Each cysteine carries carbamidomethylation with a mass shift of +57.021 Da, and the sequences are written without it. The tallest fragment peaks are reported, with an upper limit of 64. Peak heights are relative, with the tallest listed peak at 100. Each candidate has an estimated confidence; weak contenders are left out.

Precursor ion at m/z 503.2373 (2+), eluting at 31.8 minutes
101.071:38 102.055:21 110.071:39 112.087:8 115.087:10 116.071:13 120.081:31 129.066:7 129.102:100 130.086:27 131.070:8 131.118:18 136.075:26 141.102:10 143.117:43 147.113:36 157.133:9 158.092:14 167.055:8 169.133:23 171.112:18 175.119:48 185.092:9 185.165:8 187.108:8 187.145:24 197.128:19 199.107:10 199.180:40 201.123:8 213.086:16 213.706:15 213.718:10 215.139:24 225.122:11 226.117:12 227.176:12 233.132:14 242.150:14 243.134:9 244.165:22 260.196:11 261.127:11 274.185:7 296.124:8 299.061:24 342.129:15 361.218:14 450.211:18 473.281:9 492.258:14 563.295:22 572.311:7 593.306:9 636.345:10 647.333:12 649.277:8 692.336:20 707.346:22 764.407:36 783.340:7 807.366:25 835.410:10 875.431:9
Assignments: 175.119: y1 +R; 450.211: y4 +MSG; 563.295: y5 +I; 692.336: y6 +E; 807.366: y7 +D; 199.107: b2 +TP; 158.092: y1-NH3; 296.124: b3-H2O; 171.112: a2; 102.055: immonium E; 112.087: immonium R-NH3
Rank 1: TPDEIMSGR
P(correct): 0.99
PTMs: none | Molecular formula: C40H68N12O16S | Precursor error: +0.3 ppm | Share of listed intensity explained: 18% | Bond coverage: 5 of 8 | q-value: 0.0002 | Protein match: Transcription factor ETV6 (Etv6, P97360) | Residues: 418-426

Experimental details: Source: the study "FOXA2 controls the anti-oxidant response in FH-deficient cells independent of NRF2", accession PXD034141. The sample was obtained from Mus musculus. Conditions of this sample: strain: Fh1-/- clone 1 cell line; material: cells; genotype: Fh1 knockout; time: 48 hours culture; extract: RIME immunoprecipitation, on-bead tryptic digest. Protein digestion was performed with trypsin. Spectra from Q Exactive HF, fragmentation method HCD.